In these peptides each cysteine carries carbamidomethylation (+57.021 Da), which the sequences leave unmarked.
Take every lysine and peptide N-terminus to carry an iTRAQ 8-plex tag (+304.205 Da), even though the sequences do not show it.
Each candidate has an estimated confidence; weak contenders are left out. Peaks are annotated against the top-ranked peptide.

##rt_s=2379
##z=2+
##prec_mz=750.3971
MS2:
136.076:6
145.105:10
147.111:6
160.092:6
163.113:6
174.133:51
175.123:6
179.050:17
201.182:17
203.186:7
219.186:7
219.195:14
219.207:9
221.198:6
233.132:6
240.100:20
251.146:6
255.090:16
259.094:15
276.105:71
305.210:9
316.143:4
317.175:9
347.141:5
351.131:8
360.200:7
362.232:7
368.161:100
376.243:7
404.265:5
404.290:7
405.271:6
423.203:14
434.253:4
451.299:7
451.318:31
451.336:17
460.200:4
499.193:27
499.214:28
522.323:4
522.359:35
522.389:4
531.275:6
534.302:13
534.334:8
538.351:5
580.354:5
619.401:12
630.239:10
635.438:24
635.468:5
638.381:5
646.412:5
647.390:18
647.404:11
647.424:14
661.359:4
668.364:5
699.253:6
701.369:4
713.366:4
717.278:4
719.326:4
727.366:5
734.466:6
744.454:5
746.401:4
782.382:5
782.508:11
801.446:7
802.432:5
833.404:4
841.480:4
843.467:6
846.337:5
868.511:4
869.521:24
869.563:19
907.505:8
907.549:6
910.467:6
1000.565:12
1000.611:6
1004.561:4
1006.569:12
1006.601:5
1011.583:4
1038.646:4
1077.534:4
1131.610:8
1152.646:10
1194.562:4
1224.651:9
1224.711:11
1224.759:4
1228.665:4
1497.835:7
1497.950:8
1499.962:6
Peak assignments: 179.05 [y1]; 276.11 [y2]; 347.14 [y3]; 376.24 [b1]; 534.33 [b3]; 647.40 [b4]; 744.45 [b5]; 907.51 [b6]; 1006.60 [b7]; 1224.71 [b9]; 136.08 [Y immonium]
Ranking:
1) ATGIPYVFAPC, more likely than not
Precursor neutral mass: 1498.780 Da

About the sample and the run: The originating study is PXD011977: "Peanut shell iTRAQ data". The sample originates from Arachis hypogaea. The sample: run type: fraction series; material: shell; extract: high-pH reversed-phase peptide fraction; itraq channels: mixed treatment conditions. The protein sample was treated with trypsin for digestion. MS instrument: TripleTOF 5600.